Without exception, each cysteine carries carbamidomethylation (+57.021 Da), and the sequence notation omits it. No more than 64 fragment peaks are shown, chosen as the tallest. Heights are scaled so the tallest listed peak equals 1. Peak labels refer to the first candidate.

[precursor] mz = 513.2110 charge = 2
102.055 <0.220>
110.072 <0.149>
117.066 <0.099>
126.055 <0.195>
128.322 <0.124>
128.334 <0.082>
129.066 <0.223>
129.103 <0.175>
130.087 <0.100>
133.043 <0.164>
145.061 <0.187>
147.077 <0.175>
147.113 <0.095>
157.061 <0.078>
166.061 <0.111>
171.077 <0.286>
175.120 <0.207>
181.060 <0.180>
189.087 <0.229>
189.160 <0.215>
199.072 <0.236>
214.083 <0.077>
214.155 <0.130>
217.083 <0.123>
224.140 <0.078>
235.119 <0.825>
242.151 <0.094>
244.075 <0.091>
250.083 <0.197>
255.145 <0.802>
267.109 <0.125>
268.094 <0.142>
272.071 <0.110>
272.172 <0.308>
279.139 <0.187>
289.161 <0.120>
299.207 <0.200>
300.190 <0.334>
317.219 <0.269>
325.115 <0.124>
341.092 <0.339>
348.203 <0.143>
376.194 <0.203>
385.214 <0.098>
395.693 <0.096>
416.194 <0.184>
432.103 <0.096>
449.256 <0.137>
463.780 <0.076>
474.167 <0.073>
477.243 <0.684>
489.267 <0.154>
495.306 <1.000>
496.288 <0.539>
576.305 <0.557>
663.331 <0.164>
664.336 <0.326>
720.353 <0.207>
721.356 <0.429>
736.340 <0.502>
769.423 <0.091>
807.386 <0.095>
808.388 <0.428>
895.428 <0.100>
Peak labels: 102.055 -> a1 | 133.043 -> immonium C(cam) | 175.120 -> y1 | 272.071 -> b2-H2O | 289.161 -> y3 | 376.194 -> y4 | 432.103 -> b3-H2O | 477.243 -> y5 | 576.305 -> y6 | 736.340 -> y7
Proposed peptides:
1) ECCVTSGGR (confidence 0.99)
Formula: C37H64N14O16S2
Monoisotopic mass: 1024.4066 Da
Bonds covered: 6 of 8
Species: Gallus gallus
Neutral mass: 1024.407 Da

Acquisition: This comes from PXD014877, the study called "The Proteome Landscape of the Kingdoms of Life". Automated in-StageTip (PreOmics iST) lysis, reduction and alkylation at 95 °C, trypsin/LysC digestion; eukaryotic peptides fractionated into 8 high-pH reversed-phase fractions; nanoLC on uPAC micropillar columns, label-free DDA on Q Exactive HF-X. Sample conditions: organism: Gallus gallus; fraction: high-pH fraction 7. Enzyme used for proteolysis: trypsin. Dissociation method: HCD.